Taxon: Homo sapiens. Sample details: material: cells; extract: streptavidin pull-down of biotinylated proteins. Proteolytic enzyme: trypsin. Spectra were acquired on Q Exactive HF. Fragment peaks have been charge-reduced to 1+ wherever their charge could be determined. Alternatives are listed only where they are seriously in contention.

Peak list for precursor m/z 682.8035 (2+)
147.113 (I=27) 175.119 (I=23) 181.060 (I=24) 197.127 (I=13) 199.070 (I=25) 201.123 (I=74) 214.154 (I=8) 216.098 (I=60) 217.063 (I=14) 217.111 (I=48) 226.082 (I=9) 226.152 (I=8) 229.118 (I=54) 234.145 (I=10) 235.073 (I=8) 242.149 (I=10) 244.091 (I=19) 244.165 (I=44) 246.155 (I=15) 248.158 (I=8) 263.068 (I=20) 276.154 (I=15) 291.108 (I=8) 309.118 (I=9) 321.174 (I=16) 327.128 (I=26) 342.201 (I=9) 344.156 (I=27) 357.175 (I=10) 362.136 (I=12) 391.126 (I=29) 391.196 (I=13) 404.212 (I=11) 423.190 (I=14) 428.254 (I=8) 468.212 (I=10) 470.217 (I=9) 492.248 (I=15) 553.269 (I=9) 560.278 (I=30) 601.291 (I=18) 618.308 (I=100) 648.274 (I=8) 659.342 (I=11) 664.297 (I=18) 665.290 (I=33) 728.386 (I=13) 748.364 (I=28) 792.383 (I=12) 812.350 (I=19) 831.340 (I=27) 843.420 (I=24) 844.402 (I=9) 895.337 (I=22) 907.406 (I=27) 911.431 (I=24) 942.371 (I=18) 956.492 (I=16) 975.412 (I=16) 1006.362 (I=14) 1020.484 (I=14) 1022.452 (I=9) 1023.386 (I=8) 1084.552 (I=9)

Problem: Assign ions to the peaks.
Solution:
y1 147.113
y2 276.154
y7 895.337
y8 1023.386
b2 229.118
b3 342.201
y7-CH4SO 831.340
y8-NH3 1006.362
a2 201.123

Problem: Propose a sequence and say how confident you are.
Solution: DLIQDQNM(ox)DEK
Probability correct: 99%

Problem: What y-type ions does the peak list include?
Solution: y1, y2, y7 and y8.

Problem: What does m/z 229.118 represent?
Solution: The ion b2 accounts for m/z 229.118: the first 2 residues (DL), charge 1+.